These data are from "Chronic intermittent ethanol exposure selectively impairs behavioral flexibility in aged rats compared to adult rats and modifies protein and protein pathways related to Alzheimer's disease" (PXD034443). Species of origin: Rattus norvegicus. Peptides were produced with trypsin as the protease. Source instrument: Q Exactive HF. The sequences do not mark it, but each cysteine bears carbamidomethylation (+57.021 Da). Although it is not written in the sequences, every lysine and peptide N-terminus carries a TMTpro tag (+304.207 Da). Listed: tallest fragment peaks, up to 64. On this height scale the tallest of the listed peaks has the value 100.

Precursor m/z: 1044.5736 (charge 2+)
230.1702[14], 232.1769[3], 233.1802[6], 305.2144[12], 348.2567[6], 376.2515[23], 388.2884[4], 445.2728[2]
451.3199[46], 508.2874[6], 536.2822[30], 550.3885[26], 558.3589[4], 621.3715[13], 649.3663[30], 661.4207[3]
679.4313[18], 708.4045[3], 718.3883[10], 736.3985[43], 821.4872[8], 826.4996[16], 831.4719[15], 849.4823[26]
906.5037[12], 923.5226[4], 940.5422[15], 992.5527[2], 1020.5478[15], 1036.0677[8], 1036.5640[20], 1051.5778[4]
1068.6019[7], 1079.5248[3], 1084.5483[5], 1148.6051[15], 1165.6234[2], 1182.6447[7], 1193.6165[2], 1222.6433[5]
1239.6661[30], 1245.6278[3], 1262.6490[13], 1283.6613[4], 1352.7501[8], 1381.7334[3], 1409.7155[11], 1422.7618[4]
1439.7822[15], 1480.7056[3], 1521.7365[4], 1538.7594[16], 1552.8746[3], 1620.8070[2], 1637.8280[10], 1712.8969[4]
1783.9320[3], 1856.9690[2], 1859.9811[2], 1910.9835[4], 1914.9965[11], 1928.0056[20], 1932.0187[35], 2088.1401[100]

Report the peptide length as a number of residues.
Length: 13 residues.

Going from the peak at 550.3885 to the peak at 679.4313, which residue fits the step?
For a gap of 129.0428, the match is glutamate (E), with residue mass 129.0426.

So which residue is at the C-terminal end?
That is lysine (K).

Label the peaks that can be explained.
- 305.2144: tag ion
- 348.2567: a1
- 376.2515: b1
- 451.3199: y1
- 508.2874: a2
- 536.2822: b2
- 550.3885: y2
- 621.3715: a3
- 649.3663: b3
- 661.4207: y3-H2O
- 679.4313: y3
- 708.4045: a4
- 718.3883: b4-H2O
- 736.3985: b4
- 821.4872: a5
- 826.4996: y4
- 831.4719: b5-H2O
- 849.4823: b5
- 906.5037: b6
- 923.5226: y5-NH3
- 940.5422: y5
- 992.5527: a7
- 1020.5478: b7
- 1036.0677: parent-NH3++
- 1036.5640: parent-NH3++ isotope
- 1051.5778: y6-NH3
- 1068.6019: y6
- 1148.6051: b8
- 1165.6234: y7-NH3
- 1182.6447: y7
- 1222.6433: y8-NH3
- 1239.6661: y8
- 1245.6278: b9-NH3
- 1262.6490: b9
- 1352.7501: y9
- 1409.7155: b10
- 1422.7618: y10-NH3
- 1439.7822: y10
- 1521.7365: b11-NH3
- 1538.7594: b11
- 1552.8746: y11
- 1620.8070: b12-NH3
- 1637.8280: b12
- 1712.8969: y12
- 2088.1401: parent

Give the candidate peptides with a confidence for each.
{"ACISIGNQNFEVK": "confident, 99%"}

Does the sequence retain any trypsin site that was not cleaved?
Missed sites: 0.